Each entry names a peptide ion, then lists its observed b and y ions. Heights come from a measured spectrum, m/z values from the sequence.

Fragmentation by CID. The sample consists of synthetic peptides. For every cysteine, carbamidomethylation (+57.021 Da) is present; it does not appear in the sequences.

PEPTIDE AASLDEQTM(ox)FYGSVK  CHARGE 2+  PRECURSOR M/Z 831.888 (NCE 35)
BEGIN PEAKS
246.181;5% y(2)
333.213;15% y(3)
343.198;5% b(4)
390.235;54% y(4)
424.205;3% y(7)^2
458.225;32% b(5)
553.298;59% y(5)
587.267;19% b(6)
603.279;19% y(10)^2
660.792;12% y(11)^2
700.366;72% y(6)
715.326;33% b(7)
717.334;57% y(12)^2
760.851;100% y(13)^2
796.369;22% y(14)^2
816.373;29% b(8)
847.402;52% y(7)
948.450;94% y(8)
963.409;23% b(9)
1076.508;59% y(9)
1110.477;24% b(10)
1205.551;66% y(10)
1273.541;34% b(11)
1320.578;72% y(11)
1330.562;19% b(12)
1417.594;10% b(13)
1433.662;5% y(12)
1516.662;17% b(14)
1520.694;2% y(13)
END PEAKS

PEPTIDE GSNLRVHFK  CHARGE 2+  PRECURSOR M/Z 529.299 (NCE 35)
BEGIN PEAKS
259.104;5% b(3)
294.181;41% y(2)
314.182;1% b(6)^2
372.188;3% b(4)
382.712;46% b(7)^2
400.250;4% y(6)^2
431.240;12% y(3)
456.246;70% b(8)^2
457.272;30% y(7)^2
500.788;8% y(8)^2
627.357;19% b(6)
686.410;10% y(5)
764.416;100% b(7)
799.494;4% y(6)
911.485;47% b(8)
913.537;2% y(7)
END PEAKS

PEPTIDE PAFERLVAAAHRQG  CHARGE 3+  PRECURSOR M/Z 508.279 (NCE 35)
BEGIN PEAKS
169.097;6% b(2)
204.098;4% y(2)
249.133;9% y(4)^2
284.651;7% y(5)^2
301.158;5% b(5)^2
316.166;2% b(3)
320.170;10% y(6)^2
355.688;8% y(7)^2
357.700;10% b(6)^2
360.199;8% y(3)
405.222;12% y(8)^2
407.235;22% b(7)^2
442.753;18% b(8)^2
445.208;3% b(4)
461.764;12% y(9)^2
478.272;18% b(9)^2
497.258;29% y(4)
513.790;1% b(10)^2
539.815;9% y(10)^2
568.295;20% y(5)
582.320;5% b(11)^2
601.309;4% b(5)
604.336;16% y(11)^2
639.332;16% y(6)
660.370;10% b(12)^2
677.871;100% y(12)^2
710.369;19% y(7)
713.389;58% y(13)^2
714.393;17% b(6)
724.399;2% b(13)^2
809.438;3% y(8)
813.462;9% b(7)
884.499;8% b(8)
922.522;1% y(9)
955.536;2% b(9)
1026.573;3% b(10)
1163.632;1% b(11)
END PEAKS

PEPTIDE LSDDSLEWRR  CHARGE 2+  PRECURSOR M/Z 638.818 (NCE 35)
BEGIN PEAKS
201.123;1% b(2)
316.150;1% b(3)
331.220;2% y(2)
380.217;2% y(5)^2
423.733;100% y(6)^2
431.177;3% b(4)
481.246;62% y(7)^2
517.299;19% y(3)
518.209;6% b(5)
538.760;3% y(8)^2
551.762;1% b(9)^2
582.276;7% y(9)^2
631.293;9% b(6)
646.342;1% y(4)
759.426;1% y(5)
760.336;5% b(7)
846.458;3% y(6)
946.415;1% b(8)
961.485;1% y(7)
1076.512;1% y(8)
1102.516;9% b(9)
END PEAKS

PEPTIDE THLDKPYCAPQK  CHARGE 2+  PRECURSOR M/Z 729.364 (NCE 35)
BEGIN PEAKS
239.114;23% b(2)
275.171;3% y(2)
352.198;39% b(3)
372.224;24% y(3)
432.208;4% y(7)^2
443.261;21% y(4)
467.225;54% b(4)
496.255;4% y(8)^2
508.237;19% b(8)^2
543.755;7% b(9)^2
553.769;3% y(9)^2
592.282;3% b(10)^2
595.320;32% b(5)
603.292;17% y(5)
610.311;32% y(10)^2
656.311;28% b(11)^2
678.840;30% y(11)^2
692.373;3% b(6)
766.355;3% y(6)
855.436;3% b(7)
863.408;100% y(7)
991.503;45% y(8)
1015.467;8% b(8)
1086.504;47% b(9)
1106.530;33% y(9)
1183.556;2% b(10)
1219.614;54% y(10)
1311.615;3% b(11)
END PEAKS

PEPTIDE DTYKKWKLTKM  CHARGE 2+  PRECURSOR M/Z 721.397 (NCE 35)
BEGIN PEAKS
217.082;1% b(2)
278.153;8% y(2)
379.201;8% y(3)
380.145;3% b(3)
467.781;1% y(7)^2
475.758;2% b(7)^2
492.285;9% y(4)
508.240;3% b(4)
531.828;10% y(8)^2
532.300;10% b(8)^2
582.824;16% b(9)^2
613.360;20% y(9)^2
620.380;15% y(5)
636.335;12% b(5)
646.872;100% b(10)^2
663.884;73% y(10)^2
806.459;35% y(6)
822.414;14% b(6)
934.554;40% y(7)
950.509;9% b(7)
1062.649;10% y(8)
1063.594;22% b(8)
1164.641;18% b(9)
1225.713;2% y(9)
1292.736;1% b(10)
1326.760;1% y(10)
END PEAKS

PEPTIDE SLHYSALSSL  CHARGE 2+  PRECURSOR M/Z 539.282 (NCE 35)
BEGIN PEAKS
201.123;9% b(2)
219.134;46% y(2)
306.166;32% y(3)
330.161;2% b(6)^2
338.182;4% b(3)
386.703;5% b(7)^2
419.250;10% y(4)
430.219;9% b(8)^2
439.224;4% y(8)^2
473.735;86% b(9)^2
490.287;7% y(5)
501.246;9% b(4)
577.319;3% y(6)
588.278;6% b(5)
659.315;15% b(6)
740.383;4% y(7)
772.399;100% b(7)
859.431;86% b(8)
877.441;10% y(8)
946.463;23% b(9)
990.525;1% y(9)
END PEAKS

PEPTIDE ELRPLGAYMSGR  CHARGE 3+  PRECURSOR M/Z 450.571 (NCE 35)
BEGIN PEAKS
160.090;1% y(3)^2
175.119;12% y(1)
200.121;2% b(3)^2
225.610;31% y(4)^2
232.140;21% y(2)
243.134;2% b(2)
305.190;2% b(5)^2
307.142;65% y(5)^2
319.172;100% y(3)
342.660;12% y(6)^2
369.219;16% b(7)^2
371.171;10% y(7)^2
399.235;7% b(3)
427.713;19% y(8)^2
450.213;1% y(4)
476.239;3% y(9)^2
496.288;2% b(4)
516.271;22% b(9)^2
554.290;7% y(10)^2
559.787;9% b(10)^2
588.298;3% b(11)^2
609.372;2% b(5)
610.832;3% y(11)^2
613.276;44% y(5)
666.393;4% b(6)
684.313;2% y(6)
737.430;15% b(7)
741.335;4% y(7)
900.494;5% b(8)
1031.534;1% b(9)
1107.573;1% y(10)
END PEAKS

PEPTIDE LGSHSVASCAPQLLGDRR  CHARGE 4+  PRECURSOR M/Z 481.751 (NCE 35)
BEGIN PEAKS
166.114;11% y(2)^2
168.428;1% y(4)^3
171.113;3% b(2)
175.119;10% y(1)
198.106;1% b(4)^2
206.122;1% y(5)^3
241.622;2% b(5)^2
252.138;1% y(4)^2
258.145;3% b(3)
286.503;4% y(7)^3
308.680;6% y(5)^2
318.854;51% y(8)^3
326.674;14% b(7)^2
331.220;46% y(2)
342.533;7% y(9)^3
365.222;9% y(6)^2
370.190;9% b(8)^2
395.204;3% b(4)
395.877;20% y(10)^3
424.887;53% y(11)^3
429.251;15% y(7)^2
446.247;2% y(3)
450.206;22% b(9)^2
477.778;10% y(8)^2
481.589;1% y(13)^3
485.724;2% b(10)^2
503.268;4% y(4)
510.600;1% y(14)^3
513.296;68% y(9)^2
534.251;2% b(11)^2
556.286;5% y(15)^3
581.304;11% b(6)
585.297;27% y(16)^3
593.311;52% y(10)^2
598.280;38% b(12)^2
604.304;100% y(17)^3
616.353;8% y(5)
636.828;82% y(11)^2
652.341;21% b(7)
654.822;4% b(13)^2
672.346;52% y(12)^2
711.364;3% b(14)^2
721.880;7% y(13)^2
729.437;2% y(6)
739.373;6% b(8)
765.396;2% y(14)^2
797.388;7% b(16)^2
833.926;2% y(15)^2
857.495;2% y(7)
877.442;1% y(16)^2
899.404;3% b(9)
954.548;1% y(8)
970.441;5% b(10)
1195.552;1% b(12)
END PEAKS